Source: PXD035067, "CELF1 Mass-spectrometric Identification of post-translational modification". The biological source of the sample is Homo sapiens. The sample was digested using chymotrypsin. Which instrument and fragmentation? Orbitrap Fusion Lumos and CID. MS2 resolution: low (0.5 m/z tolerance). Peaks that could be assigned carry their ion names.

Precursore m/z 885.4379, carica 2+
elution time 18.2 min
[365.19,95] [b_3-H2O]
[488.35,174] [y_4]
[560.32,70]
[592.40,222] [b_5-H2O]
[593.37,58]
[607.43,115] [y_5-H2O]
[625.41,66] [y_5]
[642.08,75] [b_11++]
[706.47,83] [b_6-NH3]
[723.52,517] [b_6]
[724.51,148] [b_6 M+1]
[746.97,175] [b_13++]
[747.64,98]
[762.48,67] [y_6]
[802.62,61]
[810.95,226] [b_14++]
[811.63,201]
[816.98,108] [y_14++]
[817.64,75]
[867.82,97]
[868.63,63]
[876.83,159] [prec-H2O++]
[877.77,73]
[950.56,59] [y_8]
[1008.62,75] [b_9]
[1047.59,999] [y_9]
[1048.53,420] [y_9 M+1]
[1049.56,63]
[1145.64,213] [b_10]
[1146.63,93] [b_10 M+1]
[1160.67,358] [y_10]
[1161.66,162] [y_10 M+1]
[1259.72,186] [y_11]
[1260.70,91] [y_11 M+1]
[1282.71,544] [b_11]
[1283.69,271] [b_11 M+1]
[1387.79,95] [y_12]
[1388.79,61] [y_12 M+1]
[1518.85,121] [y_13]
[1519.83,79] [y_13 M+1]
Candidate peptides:
#1 HNMKVLPGMHHPIQM | 99%
Mods: none; Formula: C77H124N24O18S3; Monoisotopic mass: 1768.8688 Da; Mass error: -4.2 ppm; Intensity explained: 88%; Bonds covered: 12 of 14; Protein match: CUGBP Elav-like family member 1 (CELF1, Q92879); Residues: 80-94; Neutral mass: 1768.861 Da; Specificity: one end was not made by the enzyme; Stretches of unproven order: G8-M9, P12-I13